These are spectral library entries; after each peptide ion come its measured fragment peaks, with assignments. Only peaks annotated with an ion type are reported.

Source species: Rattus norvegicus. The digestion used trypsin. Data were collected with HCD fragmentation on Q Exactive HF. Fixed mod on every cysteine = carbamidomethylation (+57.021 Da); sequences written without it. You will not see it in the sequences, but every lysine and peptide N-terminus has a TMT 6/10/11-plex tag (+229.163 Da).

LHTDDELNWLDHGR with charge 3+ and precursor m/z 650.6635
{102.055, 80} = imm E
{110.072, 259} = imm H
{159.092, 464} = imm W
{175.119, 261} = y1
{185.105, 72} = y3^2
{230.171, 511} = tag ion
{232.141, 154} = y2
{240.660, 86} = b2^2
{291.185, 56} = b3^2
{315.261, 54} = a1
{339.693, 61} = b4-H2O^2
{343.254, 144} = b1
{348.699, 217} = b4^2
{352.173, 59} = y3-NH3
{369.199, 999} = y3
{383.685, 97} = y6-NH3^2
{392.199, 70} = y6^2
{397.206, 158} = b5-H2O^2
{406.211, 731} = b5^2
{449.221, 61} = y7^2
{461.728, 123} = b6-H2O^2
{470.733, 901} = b6^2
{480.316, 228} = b2
{484.228, 426} = y4
{527.274, 177} = b7^2
{575.788, 51} = b8-NH3^2
{584.295, 177} = b8^2
{597.311, 535} = y5
{644.982, 143} = precursor-NH3^3
{677.342, 79} = b9^2
{696.390, 136} = b4
{783.390, 406} = y6
{811.415, 273} = b5
{880.408, 80} = y7-NH3
{897.434, 474} = y7
{912.464, 80} = a6
{940.458, 305} = b6
{1010.522, 75} = y8
{1053.542, 96} = b7
{1167.587, 178} = b8
Match confidence: 0.99